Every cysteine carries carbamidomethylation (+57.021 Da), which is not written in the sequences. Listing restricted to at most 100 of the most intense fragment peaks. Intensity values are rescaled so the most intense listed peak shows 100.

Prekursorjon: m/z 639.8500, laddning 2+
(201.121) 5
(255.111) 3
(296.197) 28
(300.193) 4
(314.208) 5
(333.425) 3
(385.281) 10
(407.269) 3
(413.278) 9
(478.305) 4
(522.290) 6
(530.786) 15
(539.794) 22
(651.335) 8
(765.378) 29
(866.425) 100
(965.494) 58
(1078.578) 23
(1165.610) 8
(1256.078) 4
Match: ISIVTNEDFLK, almost certain, 99%
PTMs: none
Calculated mass: 1277.6867 Da
Bonds covered: 8 of 10
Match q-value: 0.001
From protein: MSP7-like protein (PF3D7_1334500, Q8IDY3)
Residues: 273-283
Protein's organism: Plasmodium falciparum
Neutral mass: 1277.685 Da
Termini: one end was not made by the enzyme
Stretches of unproven order: F9-K11
Peak annotations:
ion	m/z
y7	866.425
y8	965.494
y6	765.378
b3-H2O	296.197
y9	1078.578
y9++	539.794
y9-H2O++	530.786
a4	385.281
b4	413.278
y10	1165.610
y5	651.335
y4	522.290
b3	314.208
b2	201.121
int SIV	300.193
y3	407.269

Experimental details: The biological source of the sample is Plasmodium falciparum 3D7. Conditions of this sample: material: schizonts (in human erythrocytes); extract: anti-HA immunoprecipitate, SDS-PAGE gel band; fraction: gel band F. The proteins were cleaved with trypsin. Mass spectrometer Orbitrap Fusion Lumos, fragmentation CID.